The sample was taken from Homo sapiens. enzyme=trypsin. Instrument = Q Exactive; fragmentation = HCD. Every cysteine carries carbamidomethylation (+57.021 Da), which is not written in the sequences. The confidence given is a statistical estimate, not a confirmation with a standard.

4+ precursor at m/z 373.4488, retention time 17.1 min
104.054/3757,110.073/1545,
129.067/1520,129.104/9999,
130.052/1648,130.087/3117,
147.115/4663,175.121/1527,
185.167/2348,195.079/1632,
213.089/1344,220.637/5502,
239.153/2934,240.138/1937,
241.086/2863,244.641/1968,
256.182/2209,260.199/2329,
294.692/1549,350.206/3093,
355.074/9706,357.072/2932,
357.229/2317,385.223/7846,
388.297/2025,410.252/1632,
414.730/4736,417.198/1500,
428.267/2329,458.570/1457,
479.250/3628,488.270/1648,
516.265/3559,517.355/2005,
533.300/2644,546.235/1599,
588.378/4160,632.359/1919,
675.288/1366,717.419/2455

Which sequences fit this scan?
  VREMEEEAEKLK (prob. 99%)

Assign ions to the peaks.
y1 147.12
y2 260.20
y3 388.30
y5 588.38
y5(2+) 294.69
y6 717.42
b2 256.18
b3 385.22
b4 516.27
y1-H2O 129.10
y1-NH3 130.09
y6-H2O(2+) 350.21
y7-H2O(2+) 414.73
y8-H2O(2+) 479.25
b2-NH3 239.15
a3 357.23
a4 488.27
int REM 417.20
imm(M) 104.05

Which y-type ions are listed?
y1, y2, y3, y5 and y6.